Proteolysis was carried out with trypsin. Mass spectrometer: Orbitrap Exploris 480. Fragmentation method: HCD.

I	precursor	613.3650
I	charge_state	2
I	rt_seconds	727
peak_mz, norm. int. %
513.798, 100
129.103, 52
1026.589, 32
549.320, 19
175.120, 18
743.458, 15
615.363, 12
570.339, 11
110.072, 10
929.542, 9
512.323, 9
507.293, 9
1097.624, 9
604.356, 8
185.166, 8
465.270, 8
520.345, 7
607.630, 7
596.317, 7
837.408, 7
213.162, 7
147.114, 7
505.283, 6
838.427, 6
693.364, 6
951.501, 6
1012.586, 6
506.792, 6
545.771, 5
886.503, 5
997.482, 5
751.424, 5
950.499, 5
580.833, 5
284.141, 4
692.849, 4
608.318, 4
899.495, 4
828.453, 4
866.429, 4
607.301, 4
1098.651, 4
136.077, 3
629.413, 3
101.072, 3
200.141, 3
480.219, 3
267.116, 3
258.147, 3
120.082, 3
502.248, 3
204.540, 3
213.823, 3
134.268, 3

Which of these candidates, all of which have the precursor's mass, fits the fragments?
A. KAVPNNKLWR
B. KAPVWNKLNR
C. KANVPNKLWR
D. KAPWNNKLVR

D
b and y ions matched in the spectrum: 6 for A, 8 for B, 6 for C and 10 for D.

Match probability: 99%
Peak labels: 175.120 (y1), 185.166 (LV-CO internal), 200.141 (b2), 213.162 (LV internal), 284.141 (PW internal), 465.270 (y7++), 505.283 (y8-NH3++), 513.798 (y8++), 549.320 (y9++), 604.356 (precursor-H2O++), 629.413 (y5), 743.458 (y6), 929.542 (y7), 1026.589 (y8), 1097.624 (y9)